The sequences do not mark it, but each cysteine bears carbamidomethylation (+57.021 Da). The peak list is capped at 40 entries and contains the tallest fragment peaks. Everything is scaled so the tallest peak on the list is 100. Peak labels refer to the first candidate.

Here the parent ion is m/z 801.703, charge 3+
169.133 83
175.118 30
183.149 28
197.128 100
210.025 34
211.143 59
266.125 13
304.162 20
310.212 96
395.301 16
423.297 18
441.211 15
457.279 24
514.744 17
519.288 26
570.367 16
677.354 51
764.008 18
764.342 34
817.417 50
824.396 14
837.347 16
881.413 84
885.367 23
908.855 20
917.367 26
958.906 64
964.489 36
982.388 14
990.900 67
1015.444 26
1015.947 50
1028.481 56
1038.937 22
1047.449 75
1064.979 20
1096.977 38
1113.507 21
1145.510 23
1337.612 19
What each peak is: 175.118 (y1 +R); 304.162 (y2 +E); 519.288 (y4 +SK); 677.354 (y6 +GT); 824.396 (y7 +M[Oxidation]); 881.413 (y8 +G); 441.211 (y8++); 1028.481 (y9 +F); 514.744 (y9++); 837.347 (y14++); 917.367 (y15++ +C); 990.900 (y16++ +F); 1047.449 (y17++ +I); 1096.977 (y18++ +V); 1145.510 (y19++ +P); 764.008 (y19+++); 211.143 (b2 +IP); 310.212 (b3 +V); 423.297 (b4 +I); 570.367 (b5 +F); 817.417 (y8-CH4SO); 964.489 (y9-CH4SO); 885.367 (y15-CH4SO++); 908.855 (y15-NH3++); 958.906 (y16-CH4SO++); 982.388 (y16-NH3++); 1015.444 (y17-CH4SO++); 1038.937 (y17-NH3++); 1064.979 (y18-CH4SO++); 1113.507 (y19-CH4SO++); 183.149 (a2); 395.301 (a4); 169.133 (internal-PV-CO); 197.128 (internal-PV); 457.279 (internal-PVIF); 764.342 (y19+++ iso1); 1015.947 (y17-CH4SO++ iso1)
Match: IPVIFCCENNQFGM[Oxidation]GTSKER
How sure: 0.99
Modifications: oxidation on M14 | Elemental formula: C101H159N29O33S3 | Backbone bonds with an ion: 13 of 19 | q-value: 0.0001 | Stretches of unproven order: C7-Q11, G15-T16, S17-K18

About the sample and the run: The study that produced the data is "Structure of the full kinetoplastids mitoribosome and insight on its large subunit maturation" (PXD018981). The study covers Leishmania tarentolae and Trypanosoma cruzi cruzi. Peptides were generated by digestion with trypsin. Recorded on Q Exactive.